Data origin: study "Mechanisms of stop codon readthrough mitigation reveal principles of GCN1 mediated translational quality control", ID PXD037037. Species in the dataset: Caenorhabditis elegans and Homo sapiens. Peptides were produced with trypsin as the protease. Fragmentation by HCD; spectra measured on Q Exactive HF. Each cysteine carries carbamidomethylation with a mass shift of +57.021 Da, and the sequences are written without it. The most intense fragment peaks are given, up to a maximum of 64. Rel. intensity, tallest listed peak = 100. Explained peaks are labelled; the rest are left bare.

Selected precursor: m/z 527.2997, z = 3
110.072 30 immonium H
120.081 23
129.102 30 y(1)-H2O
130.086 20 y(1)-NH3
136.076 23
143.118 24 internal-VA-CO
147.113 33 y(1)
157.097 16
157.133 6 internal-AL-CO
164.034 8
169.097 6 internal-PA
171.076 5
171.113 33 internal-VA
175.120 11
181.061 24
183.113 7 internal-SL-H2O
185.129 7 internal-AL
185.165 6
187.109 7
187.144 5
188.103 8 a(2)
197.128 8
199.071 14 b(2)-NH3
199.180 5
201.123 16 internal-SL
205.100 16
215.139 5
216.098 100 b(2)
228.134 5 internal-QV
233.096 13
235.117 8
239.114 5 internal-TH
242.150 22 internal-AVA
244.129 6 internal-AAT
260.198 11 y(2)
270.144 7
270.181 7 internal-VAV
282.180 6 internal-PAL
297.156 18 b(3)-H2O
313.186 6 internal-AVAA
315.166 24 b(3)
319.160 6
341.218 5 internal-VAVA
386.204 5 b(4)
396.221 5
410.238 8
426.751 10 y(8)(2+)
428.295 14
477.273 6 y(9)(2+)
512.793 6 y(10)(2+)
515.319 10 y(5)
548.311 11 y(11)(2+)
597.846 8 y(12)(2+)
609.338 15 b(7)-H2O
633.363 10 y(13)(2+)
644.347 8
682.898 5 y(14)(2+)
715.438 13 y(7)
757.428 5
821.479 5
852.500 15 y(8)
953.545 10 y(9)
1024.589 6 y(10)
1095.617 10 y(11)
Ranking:
1) SQVAVAATHSLSPALK - 99%
Mods: none
Formula: C69H118N20O22
Calculated mass: 1578.8730 Da
Bond coverage: 11 of 15
Protein: Probable voltage-dependent anion-selective channel (vdac-1, Q21752)
Position in protein: 241-256
Taxon: Caenorhabditis elegans